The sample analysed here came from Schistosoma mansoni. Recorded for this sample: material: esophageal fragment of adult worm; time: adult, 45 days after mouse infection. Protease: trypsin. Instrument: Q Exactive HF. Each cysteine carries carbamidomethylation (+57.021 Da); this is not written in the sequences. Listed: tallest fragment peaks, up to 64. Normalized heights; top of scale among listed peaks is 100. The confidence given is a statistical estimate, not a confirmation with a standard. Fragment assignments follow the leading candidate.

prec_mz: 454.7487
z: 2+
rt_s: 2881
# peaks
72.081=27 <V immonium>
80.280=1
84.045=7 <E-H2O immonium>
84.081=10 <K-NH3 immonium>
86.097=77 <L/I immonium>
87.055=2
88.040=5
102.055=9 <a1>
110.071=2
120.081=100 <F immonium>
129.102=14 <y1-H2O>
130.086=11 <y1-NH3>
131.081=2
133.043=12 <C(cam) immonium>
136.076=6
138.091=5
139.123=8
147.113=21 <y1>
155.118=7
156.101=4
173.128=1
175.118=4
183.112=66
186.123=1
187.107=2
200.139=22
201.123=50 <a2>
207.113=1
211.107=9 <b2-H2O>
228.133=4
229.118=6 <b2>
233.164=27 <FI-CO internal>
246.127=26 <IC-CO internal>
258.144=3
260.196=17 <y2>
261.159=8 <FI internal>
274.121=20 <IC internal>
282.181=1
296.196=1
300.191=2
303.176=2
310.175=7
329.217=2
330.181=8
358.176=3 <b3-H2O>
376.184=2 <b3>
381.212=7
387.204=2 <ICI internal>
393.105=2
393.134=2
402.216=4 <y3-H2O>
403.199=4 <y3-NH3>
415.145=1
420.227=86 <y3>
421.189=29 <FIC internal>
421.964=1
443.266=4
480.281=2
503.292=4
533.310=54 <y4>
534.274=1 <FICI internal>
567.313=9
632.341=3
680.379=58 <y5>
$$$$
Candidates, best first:
  EVFICIK, 0.99
Modified residues: only the fixed ones | Calculated monoisotopic mass: 907.4837 Da | Precursor error: -1.0 ppm | Bond coverage: 5 of 6 | Protein: Hsp90 co-chaperone (Tebp), putative (A0A3Q0KHL3) | Species: Schistosoma mansoni | Measured neutral mass: 907.483 Da | Order not fixed by the main ion series: E1-V2